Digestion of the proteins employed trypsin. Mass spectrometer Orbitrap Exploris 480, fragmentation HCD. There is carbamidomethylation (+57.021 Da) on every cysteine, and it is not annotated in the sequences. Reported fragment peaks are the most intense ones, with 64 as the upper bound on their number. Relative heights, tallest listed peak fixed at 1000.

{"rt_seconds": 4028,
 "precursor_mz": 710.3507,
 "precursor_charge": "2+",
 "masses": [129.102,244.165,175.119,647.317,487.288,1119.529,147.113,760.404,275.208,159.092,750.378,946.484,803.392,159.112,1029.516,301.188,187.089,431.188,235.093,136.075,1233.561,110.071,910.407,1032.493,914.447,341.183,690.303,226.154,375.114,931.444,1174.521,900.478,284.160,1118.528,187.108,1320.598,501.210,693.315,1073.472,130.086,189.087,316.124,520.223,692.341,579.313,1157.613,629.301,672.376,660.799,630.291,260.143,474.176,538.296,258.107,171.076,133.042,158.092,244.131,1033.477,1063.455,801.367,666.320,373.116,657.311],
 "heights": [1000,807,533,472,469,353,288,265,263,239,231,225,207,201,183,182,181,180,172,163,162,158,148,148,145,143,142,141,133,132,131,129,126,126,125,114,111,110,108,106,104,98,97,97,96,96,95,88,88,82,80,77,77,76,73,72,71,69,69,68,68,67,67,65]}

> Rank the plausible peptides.
MMKEDISNNIPK
Assignment confidence: near certain, 99%

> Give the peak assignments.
{"129.102": "y1-H2O", "244.165": "y2", "147.113": "y1", "1029.516": "y9", "235.093": "a2", "226.154": "y2-H2O", "900.478": "y8", "130.086": "y1-NH3", "520.223": "b4", "579.313": "y10 2+", "1157.613": "y10", "1063.455": "b9"}

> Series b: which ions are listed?
b4 and b9.

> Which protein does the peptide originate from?
MKI67 FHA domain-interacting nucleolar phosphoprotein (Nifk, Q91VE6), residues 228 to 239.

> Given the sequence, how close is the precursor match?
Expected m/z 710.3522; deviation -2.1 ppm.